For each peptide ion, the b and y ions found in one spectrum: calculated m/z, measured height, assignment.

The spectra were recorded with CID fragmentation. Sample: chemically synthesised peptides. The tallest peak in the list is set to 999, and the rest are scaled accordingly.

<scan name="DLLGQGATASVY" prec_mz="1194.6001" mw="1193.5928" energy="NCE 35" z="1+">
<mz>1013.526 827.426 914.458 853.405 756.389 655.341 966.489 668.325 527.282 796.384 584.304 540.266 611.304 1079.573 399.224 368.182 439.219 342.202</mz>
<intensity>999 596 300 190 158 124 103 52 40 37 31 26 12 10 8 6 5 3</intensity>
<assignment>"b11" "b9" "b10" "y9" "b8" "b7" "y10" "y7" "b5" "y8" "b6" "y5" "y6" "y11" "b4" "y3" "y4" "b3"</assignment>
</scan>

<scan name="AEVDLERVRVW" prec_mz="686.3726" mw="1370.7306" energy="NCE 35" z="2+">
<mz>479.285 586.333 534.793 358.222 415.182 584.328 559.335 657.309 715.436 460.267 813.410 528.266 201.087 536.799 304.166 205.097 912.479 844.479 300.155 650.854 422.743 456.743 957.563 1167.648 1072.590 407.209 1068.580 1171.658</mz>
<intensity>999 527 385 171 149 123 112 67 67 65 62 49 35 32 31 26 23 22 20 19 17 11 8 7 6 5 4 1</intensity>
<assignment>"y7(2+)" "y9(2+)" "b9(2+)" "y5(2+)" "b4" "b10(2+)" "y4" "b6" "y5" "y3" "b7" "b5" "b2" "y8(2+)" "y2" "y1" "b8" "y6" "b3" "y10(2+)" "y6(2+)" "b8(2+)" "y7" "b10" "y8" "b7(2+)" "b9" "y9"</assignment>
</scan>

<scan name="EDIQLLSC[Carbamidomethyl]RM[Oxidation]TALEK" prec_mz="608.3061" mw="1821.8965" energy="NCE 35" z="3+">
<mz>556.265 669.349 599.304 733.379 512.749 847.434 612.807 432.734 245.077 717.839 708.360 558.279 712.388 561.324 486.219 838.903 799.420 358.161 774.381 276.155 460.277 389.239 959.450 864.461 195.123 281.166 1224.608</mz>
<intensity>999 537 511 219 112 110 64 44 43 43 41 38 37 34 33 32 28 25 18 16 15 15 11 8 5 5 1</intensity>
<assignment>"y9(2+)" "y11(2+)" "b5" "y12(2+)" "y8(2+)" "y14(2+)" "y10(2+)" "y7(2+)" "b2" "b12(2+)" "y6" "b9(2+)" "b6" "y5" "b4" "b14(2+)" "b7" "b3" "b13(2+)" "y2" "y4" "y3" "b8" "y7" "y3(2+)" "y5(2+)" "y10"</assignment>
</scan>

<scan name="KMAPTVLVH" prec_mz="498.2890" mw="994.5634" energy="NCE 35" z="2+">
<mz>840.501 867.476 736.435 467.298 156.077 665.398 255.145 741.433 368.229 331.180 628.349 434.241 333.203 260.143 428.233 568.345 420.754 371.220 529.280 265.144 234.152</mz>
<intensity>999 875 672 602 576 510 175 174 150 148 115 103 91 78 76 63 54 45 26 11 4</intensity>
<assignment>"b8" "y8" "y7" "y4" "y1" "y6" "y2" "b7" "y3" "b3" "b6" "y8(2+)" "y6(2+)" "b2" "b4" "y5" "b8(2+)" "b7(2+)" "b5" "b5(2+)" "y4(2+)"</assignment>
</scan>

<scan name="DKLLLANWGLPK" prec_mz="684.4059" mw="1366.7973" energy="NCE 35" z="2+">
<mz>1124.646 1124.683 1011.562 1011.599 898.515 785.430 626.892 583.381 244.129 244.166 470.297 714.393 357.213 357.250 654.419 414.271 600.350 954.541 768.461 562.827 562.845 506.285 506.303 384.734 611.353 1221.699 393.219 449.761</mz>
<intensity>999 999 686 686 654 618 298 290 251 251 227 220 176 176 162 70 67 43 39 31 31 15 15 10 9 8 2 1</intensity>
<assignment>"b10" "y10" "b9" "y9" "y8" "y7" "y11(2+)" "b5" "b2" "y2" "b4" "y6" "b3" "y3" "b6" "y4" "y5" "b8" "b7" "b10(2+)" "y10(2+)" "b9(2+)" "y9(2+)" "b7(2+)" "b11(2+)" "b11" "y7(2+)" "y8(2+)"</assignment>
</scan>

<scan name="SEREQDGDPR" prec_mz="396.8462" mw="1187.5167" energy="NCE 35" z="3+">
<mz>272.172 459.183 373.159 373.183 486.728 444.220 559.247 315.646 217.082 630.284 175.119 507.710 551.250 251.616 344.156 280.127 408.678 745.311 401.670 187.095 222.614 802.333 687.306 816.348</mz>
<intensity>999 909 118 118 89 47 45 43 43 31 29 13 11 11 9 7 6 4 4 3 2 1 1 1</intensity>
<assignment>"y2" "b8(2+)" "b6(2+)" "b3" "y8(2+)" "y4" "y5" "b5(2+)" "b2" "b5" "y1" "b9(2+)" "y9(2+)" "b4(2+)" "y6(2+)" "y5(2+)" "y7(2+)" "b6" "b7(2+)" "b3(2+)" "y4(2+)" "b7" "y6" "y7"</assignment>
</scan>

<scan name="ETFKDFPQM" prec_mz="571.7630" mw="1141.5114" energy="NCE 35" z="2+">
<mz>375.170 497.237 768.356 993.468 522.238 433.208 912.428 278.117 765.360 637.265 865.409 621.288 506.261 231.098 507.242 456.718 378.166 311.148 1013.476 383.184</mz>
<intensity>999 340 238 142 136 110 101 81 73 55 45 35 34 30 29 21 9 7 5 2</intensity>
<assignment>"y3" "b8(2+)" "b6" "b8" "y4" "b7(2+)" "y7" "y2" "y6" "y5" "b7" "b5" "b4" "b2" "y8(2+)" "y7(2+)" "b3" "b5(2+)" "y8" "y6(2+)"</assignment>
</scan>